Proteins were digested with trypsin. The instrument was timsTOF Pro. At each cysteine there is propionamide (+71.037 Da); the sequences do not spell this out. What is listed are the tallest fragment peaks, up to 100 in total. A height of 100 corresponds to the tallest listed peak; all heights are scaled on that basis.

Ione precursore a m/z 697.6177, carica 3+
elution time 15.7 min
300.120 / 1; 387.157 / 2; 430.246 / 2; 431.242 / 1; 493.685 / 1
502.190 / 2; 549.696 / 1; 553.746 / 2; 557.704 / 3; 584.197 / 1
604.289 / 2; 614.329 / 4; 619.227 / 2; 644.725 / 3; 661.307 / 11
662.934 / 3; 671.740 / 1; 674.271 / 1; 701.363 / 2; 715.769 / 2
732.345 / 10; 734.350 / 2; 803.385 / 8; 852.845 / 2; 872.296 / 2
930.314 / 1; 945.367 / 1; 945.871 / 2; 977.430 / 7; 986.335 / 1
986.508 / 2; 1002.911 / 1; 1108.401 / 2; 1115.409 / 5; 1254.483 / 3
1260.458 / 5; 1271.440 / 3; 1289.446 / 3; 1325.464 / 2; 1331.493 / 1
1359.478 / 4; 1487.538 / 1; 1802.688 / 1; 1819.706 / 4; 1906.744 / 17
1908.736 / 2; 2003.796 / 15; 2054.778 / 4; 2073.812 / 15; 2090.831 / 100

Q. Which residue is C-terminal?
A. R, that is, arginine.

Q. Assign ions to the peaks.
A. 430.246 [y4] | 604.289 [y5 +C] | 661.307 [y6 +G] | 732.345 [y7 +A] | 803.385 [y8 +A] | 977.430 [y9 +C] | 852.845 [y14 2+] | 1819.706 [y15 +D] | 1906.744 [y16 +S] | 2003.796 [y17 +P] | 387.157 [b4] | 872.296 [b7 +CCH] | 986.335 [b8 +N] | 493.685 [b8 2+] | 557.704 [b9 2+ +Q] | 644.725 [b10 2+ +C] | 1359.478 [b11 +A] | 715.769 [b12 2+ +A] | 1487.538 [b13 +G] | 1802.688 [y15-NH3] | 945.367 [y16-NH3 2+] | 1271.440 [b10-NH3] | 671.740 [b11-NH3 2+] | 1331.493 [a11] | 2090.831 [parent] | 300.120 [internal PSD] | 945.871 [y16-NH3 2+ isotope]

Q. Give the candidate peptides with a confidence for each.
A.
#1 SPSDCCHNQCAAGCTGPR (99%)

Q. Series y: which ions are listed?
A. y4, y5, y6, y7, y8, y9, y14, y15, y16 and y17.